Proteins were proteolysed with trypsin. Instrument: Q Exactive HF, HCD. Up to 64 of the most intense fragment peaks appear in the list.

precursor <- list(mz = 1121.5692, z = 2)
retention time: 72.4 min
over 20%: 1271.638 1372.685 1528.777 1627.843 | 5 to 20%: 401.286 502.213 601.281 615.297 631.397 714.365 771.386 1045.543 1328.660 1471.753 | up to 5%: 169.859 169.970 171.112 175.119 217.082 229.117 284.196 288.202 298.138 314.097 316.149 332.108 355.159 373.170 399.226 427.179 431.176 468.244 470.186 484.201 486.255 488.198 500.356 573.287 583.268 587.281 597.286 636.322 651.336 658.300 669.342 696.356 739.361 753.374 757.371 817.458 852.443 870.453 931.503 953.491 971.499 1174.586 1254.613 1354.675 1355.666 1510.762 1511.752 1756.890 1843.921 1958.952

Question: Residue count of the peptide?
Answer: Residues: 21.

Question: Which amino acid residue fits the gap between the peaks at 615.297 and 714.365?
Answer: Measured gap 99.068 versus residue mass 99.068: a match to valine (V).

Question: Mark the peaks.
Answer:
- 171.112: b2
- 175.119: y1
- 217.082: internal-SE
- 229.117: internal-ID
- 284.196: b3
- 288.202: y2
- 298.138: internal-IDS-18
- 314.097: internal-DSE-18
- 316.149: internal-IDS
- 332.108: internal-DSE
- 373.170: internal-SEVG
- 399.226: b4
- 401.286: y3
- 431.176: internal-DSEV
- 468.244: b5-18
- 486.255: b5
- 500.356: y4
- 597.286: b6-18
- 615.297: b6
- 631.397: y5
- 636.322: y11(2+)
- 696.356: b7-18
- 714.365: b7
- 753.374: b8-18
- 771.386: b8
- 817.458: y7
- 852.443: b9-18
- 870.453: b9
- 931.503: y8
- 953.491: b10-18
- 971.499: b10
- 1045.543: y9
- 1174.586: y10
- 1254.613: y11-17
- 1271.638: y11
- 1354.675: y12-18
- 1355.666: y12-17
- 1372.685: y12
- 1471.753: y13
- 1510.762: y14-18
- 1511.752: y14-17
- 1528.777: y14
- 1627.843: y15
- 1756.890: y16
- 1843.921: y17
- 1958.952: y18

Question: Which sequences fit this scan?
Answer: GIIDSEVGVTPENNGEMVILR, secure, 99%

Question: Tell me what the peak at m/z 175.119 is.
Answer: Assignment for m/z 175.119: y1, i.e. the last residue (R), charge 1+.